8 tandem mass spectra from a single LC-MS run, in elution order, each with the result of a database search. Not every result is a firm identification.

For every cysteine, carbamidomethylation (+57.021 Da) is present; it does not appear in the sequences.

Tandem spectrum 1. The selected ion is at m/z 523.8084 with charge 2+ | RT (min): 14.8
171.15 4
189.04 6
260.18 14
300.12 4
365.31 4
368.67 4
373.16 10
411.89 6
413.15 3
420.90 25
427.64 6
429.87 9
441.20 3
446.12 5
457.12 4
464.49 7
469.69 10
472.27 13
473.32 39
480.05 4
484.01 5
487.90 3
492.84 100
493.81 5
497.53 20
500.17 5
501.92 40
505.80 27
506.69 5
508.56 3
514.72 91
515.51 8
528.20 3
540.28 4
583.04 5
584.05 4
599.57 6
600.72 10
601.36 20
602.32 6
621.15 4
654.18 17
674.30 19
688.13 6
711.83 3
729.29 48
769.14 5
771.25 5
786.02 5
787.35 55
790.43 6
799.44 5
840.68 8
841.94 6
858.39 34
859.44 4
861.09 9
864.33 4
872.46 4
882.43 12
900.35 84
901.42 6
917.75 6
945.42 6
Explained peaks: {"b2-H2O": 171.15, "b2": 189.04, "y2": 260.18, "b3-H2O": 300.12, "y3": 373.16, "y7-H2O 2+": 420.90, "y7 2+": 429.87, "b4": 446.12, "y4": 472.27, "y8 2+": 473.32, "p-H2O 2+": 514.72, "y5": 601.36, "y5 isotope": 602.32, "b6": 674.30, "y6": 729.29, "b7": 787.35, "y7": 858.39, "y7 isotope": 859.44, "a8": 872.46, "b8-H2O": 882.43, "b8": 900.35, "b8 isotope": 901.42, "y8": 945.42}
Best match: TSEKEVILK
Reliability: almost certain, 99%

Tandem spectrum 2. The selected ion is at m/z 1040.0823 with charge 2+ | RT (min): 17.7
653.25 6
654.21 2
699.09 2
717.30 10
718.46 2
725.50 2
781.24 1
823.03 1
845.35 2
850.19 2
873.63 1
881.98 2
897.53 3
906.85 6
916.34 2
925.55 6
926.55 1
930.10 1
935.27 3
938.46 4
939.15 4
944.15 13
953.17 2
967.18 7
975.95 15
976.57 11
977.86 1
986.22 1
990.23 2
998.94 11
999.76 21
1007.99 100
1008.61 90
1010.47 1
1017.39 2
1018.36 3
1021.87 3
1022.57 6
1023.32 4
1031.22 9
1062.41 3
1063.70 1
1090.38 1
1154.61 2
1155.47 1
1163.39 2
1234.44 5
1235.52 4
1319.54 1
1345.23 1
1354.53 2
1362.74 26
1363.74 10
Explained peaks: {"y7": 717.30, "y7 isotope": 718.46, "b7": 725.50, "y8": 845.35, "a9": 897.53, "b9": 925.55, "b9 isotope": 926.55, "p-H2O 2+": 1031.22, "b10": 1062.41, "b12": 1234.44, "b12 isotope": 1235.52, "y13": 1354.53, "b13": 1362.74, "b13 isotope": 1363.74}
Best match: AANRVNVSIHTAKPGM[+15.9949]VIGK
Reliability: highly likely, 90%

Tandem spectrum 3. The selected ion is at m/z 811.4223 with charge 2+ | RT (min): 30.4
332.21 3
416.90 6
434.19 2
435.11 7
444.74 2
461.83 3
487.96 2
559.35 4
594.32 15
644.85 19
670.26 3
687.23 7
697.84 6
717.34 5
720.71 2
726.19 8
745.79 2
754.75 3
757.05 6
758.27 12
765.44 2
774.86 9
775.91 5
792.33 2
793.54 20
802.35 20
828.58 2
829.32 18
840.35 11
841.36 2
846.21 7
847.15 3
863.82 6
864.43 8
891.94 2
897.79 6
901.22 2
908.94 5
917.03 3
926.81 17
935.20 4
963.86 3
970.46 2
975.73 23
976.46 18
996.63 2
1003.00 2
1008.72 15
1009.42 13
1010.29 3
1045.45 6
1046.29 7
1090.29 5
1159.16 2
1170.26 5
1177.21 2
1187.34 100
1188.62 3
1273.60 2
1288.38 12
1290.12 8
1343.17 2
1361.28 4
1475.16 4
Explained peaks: {"y3": 332.21, "b4": 435.11, "y5": 559.35, "y11 2+": 594.32, "y12 2+": 644.85, "y6-NH3": 670.26, "y6": 687.23, "y13 2+": 726.19, "y14 2+": 754.75, "y7": 758.27, "b7": 793.54, "p-H2O 2+": 802.35, "y8": 829.32, "b8-H2O": 846.21, "b8": 864.43, "b9": 935.20, "y9": 976.46, "b10-H2O": 1045.45, "b10-NH3": 1046.29, "y11": 1187.34, "b12-NH3": 1273.60, "y12": 1288.38}
Best match: LGYTPNFAAQNLANK
Reliability: almost certain, 99%

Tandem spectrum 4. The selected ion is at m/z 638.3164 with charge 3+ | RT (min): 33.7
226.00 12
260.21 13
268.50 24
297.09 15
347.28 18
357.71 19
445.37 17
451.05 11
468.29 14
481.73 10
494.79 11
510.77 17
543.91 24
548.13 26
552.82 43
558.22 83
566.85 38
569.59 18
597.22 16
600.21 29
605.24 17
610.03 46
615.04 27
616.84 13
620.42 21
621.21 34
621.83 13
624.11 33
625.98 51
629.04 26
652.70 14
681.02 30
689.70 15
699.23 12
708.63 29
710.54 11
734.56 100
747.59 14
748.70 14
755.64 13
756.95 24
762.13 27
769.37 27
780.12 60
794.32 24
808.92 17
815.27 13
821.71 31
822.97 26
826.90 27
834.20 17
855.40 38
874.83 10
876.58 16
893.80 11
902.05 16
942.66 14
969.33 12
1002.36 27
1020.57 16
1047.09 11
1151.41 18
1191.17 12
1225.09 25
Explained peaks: {"b10 2+": 510.77, "b11-H2O 2+": 558.22, "b12 2+": 616.84, "y12 2+": 708.63, "y13 2+": 756.95, "y6": 780.12, "b10": 1020.57}
Best match: LSEAPSYGQSIVDYDIR
Reliability: highly likely, 90%

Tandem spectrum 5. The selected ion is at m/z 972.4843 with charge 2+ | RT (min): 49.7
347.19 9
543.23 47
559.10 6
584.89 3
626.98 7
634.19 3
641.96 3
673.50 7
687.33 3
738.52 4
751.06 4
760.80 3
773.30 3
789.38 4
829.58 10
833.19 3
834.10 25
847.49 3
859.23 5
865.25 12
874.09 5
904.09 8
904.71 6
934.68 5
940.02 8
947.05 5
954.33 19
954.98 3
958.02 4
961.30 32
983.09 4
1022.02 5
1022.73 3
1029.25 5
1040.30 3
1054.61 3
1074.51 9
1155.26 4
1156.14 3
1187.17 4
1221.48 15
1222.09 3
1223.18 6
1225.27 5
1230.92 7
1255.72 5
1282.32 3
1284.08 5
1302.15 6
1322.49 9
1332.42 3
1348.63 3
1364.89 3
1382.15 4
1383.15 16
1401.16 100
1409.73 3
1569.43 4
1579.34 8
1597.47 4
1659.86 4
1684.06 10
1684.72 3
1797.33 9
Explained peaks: {"y3": 347.19, "y5": 543.23, "y7": 789.38, "y15 2+": 865.25, "y8": 904.09, "y9": 961.30, "b8": 983.09, "b9": 1040.30, "y10": 1074.51, "b10": 1155.26, "b10 isotope": 1156.14, "y11": 1221.48, "b11": 1302.15, "y12": 1322.49, "b12": 1401.16, "y13": 1409.73, "b14": 1597.47, "b15": 1684.72}
Best match: TLCCSTFLGDFVPVSIK
Reliability: almost certain, 99%

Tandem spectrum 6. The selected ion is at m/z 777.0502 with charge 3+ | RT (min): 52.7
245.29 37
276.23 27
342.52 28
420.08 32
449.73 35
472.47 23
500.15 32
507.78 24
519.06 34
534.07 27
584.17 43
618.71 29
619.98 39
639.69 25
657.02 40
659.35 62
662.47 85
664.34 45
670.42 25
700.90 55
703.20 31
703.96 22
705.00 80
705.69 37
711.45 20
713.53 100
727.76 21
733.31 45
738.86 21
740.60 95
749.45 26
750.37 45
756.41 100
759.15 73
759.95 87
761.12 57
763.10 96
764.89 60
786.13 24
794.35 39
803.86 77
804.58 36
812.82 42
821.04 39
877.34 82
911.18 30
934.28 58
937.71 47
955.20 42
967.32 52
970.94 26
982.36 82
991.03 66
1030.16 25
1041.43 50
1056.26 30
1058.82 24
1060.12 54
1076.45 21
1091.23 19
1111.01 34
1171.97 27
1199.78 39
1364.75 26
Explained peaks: {"y4": 420.08, "b11 2+": 619.98, "b12-H2O 2+ or b12-NH3 2+": 639.69, "y8": 804.58, "b15 2+": 812.82, "b16 2+": 877.34, "b19 2+": 991.03, "b20 2+": 1041.43}
Best match: GHDLDEVLNNMGMVVEGVATTK
Reliability: highly likely, 90%

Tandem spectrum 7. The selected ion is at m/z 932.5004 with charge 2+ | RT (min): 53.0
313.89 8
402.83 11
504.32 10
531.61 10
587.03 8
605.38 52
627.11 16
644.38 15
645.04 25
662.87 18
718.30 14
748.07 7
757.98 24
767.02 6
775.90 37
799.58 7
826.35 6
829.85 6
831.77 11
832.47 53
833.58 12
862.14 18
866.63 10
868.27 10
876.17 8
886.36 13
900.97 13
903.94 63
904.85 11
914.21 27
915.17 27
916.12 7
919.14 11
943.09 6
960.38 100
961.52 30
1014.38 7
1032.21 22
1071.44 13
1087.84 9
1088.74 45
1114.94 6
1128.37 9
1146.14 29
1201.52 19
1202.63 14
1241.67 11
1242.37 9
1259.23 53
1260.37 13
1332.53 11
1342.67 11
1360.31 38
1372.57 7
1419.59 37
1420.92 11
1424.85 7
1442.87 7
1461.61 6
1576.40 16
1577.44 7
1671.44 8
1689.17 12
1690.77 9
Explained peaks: {"b3": 313.89, "y4 or a5": 504.32, "y5": 605.38, "b6-H2O": 645.04, "y6": 718.30, "y14-H2O 2+": 767.02, "y14 2+": 775.90, "y7 or y15 2+": 832.47, "b8-H2O or y8-NH3": 886.36, "y9": 960.38, "y9 isotope": 961.52, "b10-H2O": 1014.38, "b10": 1032.21, "y10-NH3": 1071.44, "y10": 1088.74, "b11-H2O": 1128.37, "y11": 1201.52, "y11 isotope": 1202.63, "b12-NH3": 1242.37, "b12": 1259.23, "b12 isotope": 1260.37, "y12": 1332.53, "b13-H2O": 1342.67, "b13": 1360.31, "y13": 1419.59, "b14": 1461.61}
Best match: LSLMSMIQGANITTDLR
Reliability: highly likely, 90%

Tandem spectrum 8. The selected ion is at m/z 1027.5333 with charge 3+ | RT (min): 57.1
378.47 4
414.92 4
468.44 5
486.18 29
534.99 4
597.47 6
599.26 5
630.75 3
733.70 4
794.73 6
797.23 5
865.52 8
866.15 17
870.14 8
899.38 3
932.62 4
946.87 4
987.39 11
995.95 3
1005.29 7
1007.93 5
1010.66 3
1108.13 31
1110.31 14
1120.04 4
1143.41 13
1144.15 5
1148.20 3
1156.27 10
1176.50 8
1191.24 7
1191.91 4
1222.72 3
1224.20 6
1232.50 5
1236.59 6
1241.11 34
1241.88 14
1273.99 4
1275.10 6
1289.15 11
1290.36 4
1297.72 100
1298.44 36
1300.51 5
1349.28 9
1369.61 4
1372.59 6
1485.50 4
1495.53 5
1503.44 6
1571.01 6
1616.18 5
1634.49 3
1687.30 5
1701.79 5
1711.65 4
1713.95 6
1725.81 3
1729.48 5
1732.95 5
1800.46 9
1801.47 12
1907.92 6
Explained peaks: {"y4": 486.18, "b6": 534.99, "y5": 599.26, "b9": 866.15, "y22 2+": 1108.13, "b11": 1110.31, "y23 2+": 1143.41, "b24 2+": 1156.27, "b26-H2O 2+": 1232.50, "b26 2+": 1241.11, "b27-H2O 2+": 1289.15, "b27 2+": 1297.72, "y17": 1713.95}
Best match: ADGFGSFIAPFIGSGPAATFSQNAGLIPLTR
Reliability: about even, 60%

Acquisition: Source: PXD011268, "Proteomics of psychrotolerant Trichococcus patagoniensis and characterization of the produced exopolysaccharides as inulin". This sample is of Trichococcus patagoniensis origin. Conditions of this sample: strain: DSM 18806T; material: cells; treatment: growth at 30 °C; extract: French press lysate, in-gel tryptic digest; fraction: gel slice c. The protease here was trypsin. Tandem mass spectra were obtained on LTQ Orbitrap by means of CID fragmentation. The fragment scans are low resolution (about ±0.5 m/z).